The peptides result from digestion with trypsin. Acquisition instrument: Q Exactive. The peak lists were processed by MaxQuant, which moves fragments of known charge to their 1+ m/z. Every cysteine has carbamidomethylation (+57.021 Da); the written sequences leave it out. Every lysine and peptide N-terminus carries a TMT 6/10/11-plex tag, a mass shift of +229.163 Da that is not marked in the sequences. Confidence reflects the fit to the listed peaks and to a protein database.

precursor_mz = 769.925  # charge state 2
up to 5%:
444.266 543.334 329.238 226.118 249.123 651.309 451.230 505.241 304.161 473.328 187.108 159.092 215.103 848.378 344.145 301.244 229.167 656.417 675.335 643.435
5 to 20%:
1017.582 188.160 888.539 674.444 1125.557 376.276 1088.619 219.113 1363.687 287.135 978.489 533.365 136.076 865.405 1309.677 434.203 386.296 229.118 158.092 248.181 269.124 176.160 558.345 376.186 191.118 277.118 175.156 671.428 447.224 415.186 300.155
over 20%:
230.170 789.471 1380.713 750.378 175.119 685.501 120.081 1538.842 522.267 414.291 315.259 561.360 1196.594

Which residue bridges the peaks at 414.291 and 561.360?
For a gap of 147.069, the match is phenylalanine (F), with residue mass 147.068.

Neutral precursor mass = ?
Take the m/z, subtract 1.00728, multiply what remains by 2, and you get 1537.835 Da.

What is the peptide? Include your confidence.
LAFLDVEAFER - 99%

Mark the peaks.
F immonium (120.081), y1-NH3 (158.092), y1 (175.119), internal DV-CO (187.108), internal AF-CO (191.118), internal DV (215.103), internal AF (219.113), internal LD (229.118), intact tag (230.170), internal FE-CO (249.123), internal FE (277.118), y2-NH3 (287.135), internal VEA (300.155), y2 (304.161), a1 (315.259), internal DVE (344.145), internal FLD (376.186), a2 (386.296), b2 (414.291), internal DVEA (415.186), y3-NH3 (434.203), internal AFLD (447.224), y3 (451.230), y4-NH3 (505.241), y4 (522.267), a3 (533.365), b3 (561.360), y5 (651.309), b4 (674.444), y6 (750.378), b5 (789.471), y7-NH3 (848.378), y7 (865.405), b6 (888.539), y8 (978.489), b7 (1017.582), b8 (1088.619), y9 (1125.557), y10 (1196.594), prec (1538.842)

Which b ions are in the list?
b2, b3, b4, b5, b6, b7 and b8.

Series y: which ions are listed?
y1, y2, y3, y4, y5, y6, y7, y8, y9 and y10.

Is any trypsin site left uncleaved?
None were missed.